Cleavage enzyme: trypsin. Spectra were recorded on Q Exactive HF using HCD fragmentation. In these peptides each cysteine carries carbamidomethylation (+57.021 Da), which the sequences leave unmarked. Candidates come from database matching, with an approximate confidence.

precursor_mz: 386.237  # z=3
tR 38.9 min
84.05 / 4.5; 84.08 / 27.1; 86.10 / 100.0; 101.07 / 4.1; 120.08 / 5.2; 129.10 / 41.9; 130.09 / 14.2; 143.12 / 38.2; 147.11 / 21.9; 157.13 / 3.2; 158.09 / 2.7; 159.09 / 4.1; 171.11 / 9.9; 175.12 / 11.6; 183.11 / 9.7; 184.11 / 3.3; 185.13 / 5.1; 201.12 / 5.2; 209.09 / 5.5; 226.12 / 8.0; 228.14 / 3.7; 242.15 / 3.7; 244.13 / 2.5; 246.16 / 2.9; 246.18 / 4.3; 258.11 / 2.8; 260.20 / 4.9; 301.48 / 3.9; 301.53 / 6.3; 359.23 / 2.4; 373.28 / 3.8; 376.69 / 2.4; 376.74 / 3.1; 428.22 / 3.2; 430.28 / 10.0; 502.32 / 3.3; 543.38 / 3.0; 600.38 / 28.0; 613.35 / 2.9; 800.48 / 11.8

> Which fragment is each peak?
y(1) = 147.11, y(2) = 260.20, y(3) = 373.28, y(4) = 502.32, y(7) = 800.48, y(1)-H2O = 129.10, y(1)-NH3 = 130.09, y(5)-NH3 = 613.35, a(2) = 201.12, imm. E-H2O = 84.05, imm. K-NH3 = 84.08, imm. L/I = 86.10, imm. Q = 101.07

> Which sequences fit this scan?
IDKGLQELIK
Match confidence: secure
Also possible: n/a

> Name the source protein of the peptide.
Threonine synthase (thrC, A0ABY6I7D7), residues 275 to 284.